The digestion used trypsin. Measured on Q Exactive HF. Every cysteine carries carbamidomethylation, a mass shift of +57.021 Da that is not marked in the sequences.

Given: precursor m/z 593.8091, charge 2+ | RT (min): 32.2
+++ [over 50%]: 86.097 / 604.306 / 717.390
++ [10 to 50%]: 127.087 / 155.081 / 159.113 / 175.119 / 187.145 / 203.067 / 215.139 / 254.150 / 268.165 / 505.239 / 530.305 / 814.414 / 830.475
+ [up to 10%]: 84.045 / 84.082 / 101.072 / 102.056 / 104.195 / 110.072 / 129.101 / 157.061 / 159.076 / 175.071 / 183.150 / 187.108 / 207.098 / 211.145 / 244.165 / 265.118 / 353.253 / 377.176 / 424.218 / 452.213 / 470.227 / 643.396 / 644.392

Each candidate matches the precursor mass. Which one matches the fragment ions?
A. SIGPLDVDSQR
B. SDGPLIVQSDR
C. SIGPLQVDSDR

It's B: SDGPLIVQSDR.

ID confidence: near certain, 99%
Interpreted peaks:
175.119 → y1 +R
377.176 → y3 +SD
505.239 → y4 +Q
604.306 → y5 +V
717.390 → y6 +I
830.475 → y7 +L
203.067 → b2 +SD
470.227 → b5 +GPL
452.213 → b5-H2O
175.071 → a2
127.087 → int(GP-CO)
155.081 → int(GP)
183.150 → int(PL-CO)
211.145 → int(PL)
268.165 → int(GPL)
84.045 → immonium Q-NH3
86.097 → immonium L/I
101.072 → immonium Q